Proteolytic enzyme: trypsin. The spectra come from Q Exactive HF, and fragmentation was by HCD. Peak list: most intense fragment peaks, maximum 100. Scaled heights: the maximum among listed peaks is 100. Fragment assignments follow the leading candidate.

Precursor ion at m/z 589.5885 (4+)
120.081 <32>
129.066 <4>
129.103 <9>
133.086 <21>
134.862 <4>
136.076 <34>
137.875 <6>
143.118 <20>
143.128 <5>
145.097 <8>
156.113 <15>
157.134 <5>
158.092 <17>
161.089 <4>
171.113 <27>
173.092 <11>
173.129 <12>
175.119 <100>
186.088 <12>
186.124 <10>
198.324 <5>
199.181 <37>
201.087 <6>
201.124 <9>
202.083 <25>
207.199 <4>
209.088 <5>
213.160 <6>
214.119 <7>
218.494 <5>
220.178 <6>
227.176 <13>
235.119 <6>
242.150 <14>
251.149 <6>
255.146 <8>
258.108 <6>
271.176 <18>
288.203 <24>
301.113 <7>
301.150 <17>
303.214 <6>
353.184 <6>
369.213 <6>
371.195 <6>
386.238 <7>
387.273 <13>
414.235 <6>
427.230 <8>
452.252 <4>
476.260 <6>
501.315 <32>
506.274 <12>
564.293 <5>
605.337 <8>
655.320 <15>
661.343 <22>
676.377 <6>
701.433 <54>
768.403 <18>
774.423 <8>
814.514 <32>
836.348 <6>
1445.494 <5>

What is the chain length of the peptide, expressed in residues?
Length: 22 residues.

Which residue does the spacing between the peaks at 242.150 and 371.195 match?
The gap comes to 129.045. The residue that fits is glutamate (E), residue mass 129.043.

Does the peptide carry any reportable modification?
Nope.

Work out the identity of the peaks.
y1 +R 175.119; y2 +I 288.203; y3 +V 387.273; y4 +N 501.315; y6 +IS 701.433; y7 +L 814.514; b2 +LG 171.113; b3 +A 242.150; b4 +E 371.195; b6 +FH 655.320; b7 +I 768.403; y1-NH3 158.092; y2-NH3 271.176; b4-H2O 353.184; a2 143.118; GA internal 129.066; AE-CO internal 173.092; IS-CO internal 173.129; AN internal 186.088; NV-CO internal 186.124; LL-CO internal 199.181; AE internal 201.087; IS internal 201.124; SN internal 202.083; VI internal 213.160; NV internal 214.119; LL internal 227.176; PH internal 235.119; HI internal 251.149; GAE internal 258.108; SNV internal 301.150; ISNV internal 414.235; PHGLA internal 476.260; imm. F 120.081

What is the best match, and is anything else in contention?
LGAEFHIPHGLANALLISNVIR [99%]

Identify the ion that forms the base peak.
The peak at m/z 175.119 is the ion y1, which here means the last residue (R), charge 1+.

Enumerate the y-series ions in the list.
y1, y2, y3, y4, y6 and y7.